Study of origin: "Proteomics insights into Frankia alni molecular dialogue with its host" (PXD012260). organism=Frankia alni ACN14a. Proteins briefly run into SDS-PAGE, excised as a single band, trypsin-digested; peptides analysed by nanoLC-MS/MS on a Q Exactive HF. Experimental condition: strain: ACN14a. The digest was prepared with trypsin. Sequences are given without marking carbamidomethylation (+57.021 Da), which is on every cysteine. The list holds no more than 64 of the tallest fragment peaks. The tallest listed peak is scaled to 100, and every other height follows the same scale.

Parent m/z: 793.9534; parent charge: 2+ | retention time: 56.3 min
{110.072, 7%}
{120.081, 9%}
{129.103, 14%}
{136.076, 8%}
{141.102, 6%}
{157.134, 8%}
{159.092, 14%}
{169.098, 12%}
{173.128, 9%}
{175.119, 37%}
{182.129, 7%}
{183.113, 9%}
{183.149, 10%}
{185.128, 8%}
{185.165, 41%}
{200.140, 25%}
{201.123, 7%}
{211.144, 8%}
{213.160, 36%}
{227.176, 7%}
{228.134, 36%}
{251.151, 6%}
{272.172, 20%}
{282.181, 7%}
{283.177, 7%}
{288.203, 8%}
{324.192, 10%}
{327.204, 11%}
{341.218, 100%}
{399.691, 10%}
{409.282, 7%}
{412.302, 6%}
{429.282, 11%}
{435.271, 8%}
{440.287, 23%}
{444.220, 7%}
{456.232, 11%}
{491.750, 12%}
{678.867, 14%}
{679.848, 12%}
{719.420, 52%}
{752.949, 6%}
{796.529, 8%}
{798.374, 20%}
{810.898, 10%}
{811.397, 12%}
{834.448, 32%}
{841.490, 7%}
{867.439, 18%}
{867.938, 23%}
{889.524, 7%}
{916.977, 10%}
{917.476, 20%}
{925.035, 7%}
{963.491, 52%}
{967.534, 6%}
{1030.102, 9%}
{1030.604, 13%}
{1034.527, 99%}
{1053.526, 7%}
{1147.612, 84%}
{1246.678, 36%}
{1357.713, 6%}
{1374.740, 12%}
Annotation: 120.081 (imm. F), 157.134 (int. LA-CO), 175.119 (y1+), 185.128 (int. LA), 185.165 (a2+), 200.140 (int. VQ-CO), 213.160 (b2+), 228.134 (int. VQ), 288.203 (y2+), 324.192 (b3-NH3+), 327.204 (int. VQV), 341.218 (b3+), 435.271 (y3+), 440.287 (b4+), 678.867 (y12-H2O++), 719.420 (y6+), 834.448 (y7+), 963.491 (y8+), 1034.527 (y9+), 1147.612 (y10+), 1246.678 (y11+), 1357.713 (y12-NH3+), 1374.740 (y12+)
Candidate peptides: {"LVQVLAEDGNLFLR": "90%"}
Elemental formula: C72H119N19O21
Error: +6.0 ppm
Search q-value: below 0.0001
Protein match: 5-amino-6-(5-phosphoribosylamino)uracil reductase (Riboflavin biosynthesis protein ribD) (ribD, Q0RNX4)
Position in protein: 266-279
Taxon: Frankia alni
Observed mass: 1585.892 Da
Residues whose order the peaks leave open: L1-V2, G9-L11